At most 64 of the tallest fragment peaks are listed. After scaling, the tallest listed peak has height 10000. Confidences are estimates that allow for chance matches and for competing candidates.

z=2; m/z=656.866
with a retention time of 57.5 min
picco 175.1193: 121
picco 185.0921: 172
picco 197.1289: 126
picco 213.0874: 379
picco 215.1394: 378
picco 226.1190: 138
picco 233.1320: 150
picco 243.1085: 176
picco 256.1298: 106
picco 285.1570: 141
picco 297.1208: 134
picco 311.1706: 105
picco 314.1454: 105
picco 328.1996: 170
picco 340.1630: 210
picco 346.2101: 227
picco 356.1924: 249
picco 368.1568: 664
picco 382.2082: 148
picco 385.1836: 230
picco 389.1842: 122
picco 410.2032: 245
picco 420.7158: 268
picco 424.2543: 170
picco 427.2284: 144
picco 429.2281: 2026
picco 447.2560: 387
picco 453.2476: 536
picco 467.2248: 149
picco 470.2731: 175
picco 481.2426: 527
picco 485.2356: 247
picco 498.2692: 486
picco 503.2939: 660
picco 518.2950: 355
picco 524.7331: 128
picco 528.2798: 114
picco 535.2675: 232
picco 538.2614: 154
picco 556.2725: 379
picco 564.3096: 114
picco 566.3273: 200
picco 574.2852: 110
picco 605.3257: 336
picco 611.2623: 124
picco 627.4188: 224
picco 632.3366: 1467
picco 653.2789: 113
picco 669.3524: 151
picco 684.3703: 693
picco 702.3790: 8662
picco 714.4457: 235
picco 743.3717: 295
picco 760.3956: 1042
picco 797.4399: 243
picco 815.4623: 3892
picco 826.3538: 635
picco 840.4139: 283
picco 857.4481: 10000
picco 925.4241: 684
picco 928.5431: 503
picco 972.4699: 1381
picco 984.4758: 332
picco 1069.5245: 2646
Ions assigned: y4 (346.21) | y5 +T (447.26) | y6 +A (518.30) | y7 +S (605.33) | y8 +P (702.38) | y9 +I (815.46) | y10 +I (928.54) | b5 (385.18) | b6 +I (498.27) | y4-H2O (328.20) | y8-H2O (684.37) | b5-NH3 (368.16) | b6-NH3 (481.24) | a6 (470.27) | internal-AGN (243.11) | internal-PSA (256.13) | internal-GNI (285.16) | internal-AAGN (314.15) | internal-AGNI (356.19) | internal-PSATGA (485.24)
Putative peptide: AAAGNIIPSATGAAK
Assignment confidence: 99%
PTMs: none
Monoisotopic mass: 1311.7147 Da
Matched intensity: 40%
Backbone bonds with an ion: 7 of 14
Protein match: Glyceraldehyde-3-phosphate dehydrogenase (BN1205_016300, V5BMS8)
Location: 847-861
Protein's organism: Toxoplasma gondii
Precursor neutral mass: 1311.717 Da
Stretches of unproven order: A1-N5, G12-K15
Likely also present: ELPDPQESIQR, 2+, precursor 656.33. Ions: y1 (175.12) | y4 (503.29) | y5 (632.34) | y6 (760.40) | y7 (857.45) | y8 (972.47) | y9 (1069.52)

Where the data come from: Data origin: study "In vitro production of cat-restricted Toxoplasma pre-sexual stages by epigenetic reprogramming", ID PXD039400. The study covers Homo sapiens and Toxoplasma gondii RH. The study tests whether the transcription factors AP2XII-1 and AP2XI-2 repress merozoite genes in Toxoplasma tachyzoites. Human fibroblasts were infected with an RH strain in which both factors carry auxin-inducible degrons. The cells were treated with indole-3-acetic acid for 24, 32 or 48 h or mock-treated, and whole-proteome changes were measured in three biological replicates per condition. Recorded for this sample: strain: RH AP2XII-1 mAID / AP2XI-2 mAID; material: infected human foreskin fibroblast cells; genotype: AP2XII-1 and AP2XI-2 conditional double knockdown (auxin-inducible degron); treatment: indole-3-acetic acid (AP2 depletion); time: 48 h; medium: DMEM with 10% fetal bovine serum. Digested with trypsin. Source instrument: Q Exactive HF.